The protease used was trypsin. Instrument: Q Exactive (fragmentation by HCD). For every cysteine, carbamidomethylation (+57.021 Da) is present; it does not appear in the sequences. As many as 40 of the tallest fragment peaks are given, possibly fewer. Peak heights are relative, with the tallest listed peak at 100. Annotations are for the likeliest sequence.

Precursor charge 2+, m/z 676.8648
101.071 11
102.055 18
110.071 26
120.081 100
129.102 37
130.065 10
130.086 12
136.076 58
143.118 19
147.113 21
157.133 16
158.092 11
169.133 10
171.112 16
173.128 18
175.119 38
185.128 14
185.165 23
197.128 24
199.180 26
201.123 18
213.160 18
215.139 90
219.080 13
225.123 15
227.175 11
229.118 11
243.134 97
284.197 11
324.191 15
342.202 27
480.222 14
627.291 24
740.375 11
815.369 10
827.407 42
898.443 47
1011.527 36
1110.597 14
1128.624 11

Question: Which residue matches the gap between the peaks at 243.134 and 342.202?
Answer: The gap is 99.068, which matches valine (V), residue mass 99.068.

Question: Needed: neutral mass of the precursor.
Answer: 1351.715 Da, from (m/z − 1.00728) × 2.

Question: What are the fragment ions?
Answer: y1 +R at 175.119, y4 +MSS at 480.222, y5 +F at 627.291, y6 +L at 740.375, y7 +S at 827.407, y8 +A at 898.443, y9 +L at 1011.527, y10 +V at 1110.597, b2 +EL at 243.134, b3 +V at 342.202, y1-NH3 at 158.092, b2-H2O at 225.123, b3-H2O at 324.191, a1 at 102.055, a2 at 215.139, int(LA-CO) at 157.133, int(SL-CO) at 173.128, int(LA) at 185.128, int(LV-CO) at 185.165, int(SL) at 201.123, int(LV) at 213.160, int(MS) at 219.080, int(VLA) at 284.197, immonium F at 120.081

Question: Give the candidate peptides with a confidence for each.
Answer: ELVLASLFMSSR (99%)

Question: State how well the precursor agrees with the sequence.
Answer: Calc. m/z 676.8658, error -1.4 ppm.

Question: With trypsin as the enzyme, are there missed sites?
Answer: None were missed.

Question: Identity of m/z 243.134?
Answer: Peak m/z 243.134 -> b2: the first 2 residues (EL), charge 1+.